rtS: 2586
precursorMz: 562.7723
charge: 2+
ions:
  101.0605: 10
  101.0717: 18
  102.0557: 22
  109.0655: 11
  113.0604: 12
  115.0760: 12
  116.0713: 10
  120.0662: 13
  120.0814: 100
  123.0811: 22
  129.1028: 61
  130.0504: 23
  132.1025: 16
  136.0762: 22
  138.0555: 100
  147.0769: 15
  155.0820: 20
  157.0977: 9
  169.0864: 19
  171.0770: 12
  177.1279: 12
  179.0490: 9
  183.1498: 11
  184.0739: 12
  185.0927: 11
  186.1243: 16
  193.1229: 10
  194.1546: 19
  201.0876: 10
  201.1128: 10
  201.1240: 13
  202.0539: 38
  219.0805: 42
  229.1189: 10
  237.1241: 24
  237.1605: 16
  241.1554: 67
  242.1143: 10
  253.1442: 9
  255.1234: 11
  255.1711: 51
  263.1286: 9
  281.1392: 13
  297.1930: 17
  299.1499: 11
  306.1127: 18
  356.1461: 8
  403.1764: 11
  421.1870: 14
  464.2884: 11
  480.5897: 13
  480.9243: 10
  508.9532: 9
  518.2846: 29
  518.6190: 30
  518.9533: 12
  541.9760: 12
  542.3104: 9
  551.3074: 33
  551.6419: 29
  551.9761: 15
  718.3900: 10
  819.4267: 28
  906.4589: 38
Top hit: AM[+15.9949]SPEEFGKL (probable)
Mods: oxidation on M2
Chemical formula: C49H77N11O17S
Monoisotopic mass: 1123.5220 Da
Explained intensity: 23%
Bond coverage: 4 of 9
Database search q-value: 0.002
Protein: Dematin (Dmtn, Q9WV69)
Species: Mus musculus
Measured neutral mass: 1123.530 Da
Order not fixed by the main ion series: A1-M2, P4-E6, F7-K9
Labelled peaks: 132.1025 (y1) | 464.2884 (y4) | 819.4267 (y7) | 906.4589 (y8) | 219.0805 (b2) | 306.1127 (b3) | 155.0820 (b2-CH4SO) | 242.1143 (b3-CH4SO) | 102.0557 (immonium E) | 120.0814 (immonium F)

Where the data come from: In terms of species, the sample is from Mus musculus. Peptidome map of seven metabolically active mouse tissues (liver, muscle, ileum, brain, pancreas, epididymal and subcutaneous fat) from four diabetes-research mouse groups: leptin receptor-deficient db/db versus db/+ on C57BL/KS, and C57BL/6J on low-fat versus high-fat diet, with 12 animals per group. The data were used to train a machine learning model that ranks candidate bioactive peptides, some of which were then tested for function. Sample conditions: material: brain; strain: C57BL/KS; genotype: Lepr db/+; health: lean control; time: age 15 weeks. The peptides were measured without protease digestion. The experiment used HCD for fragmentation.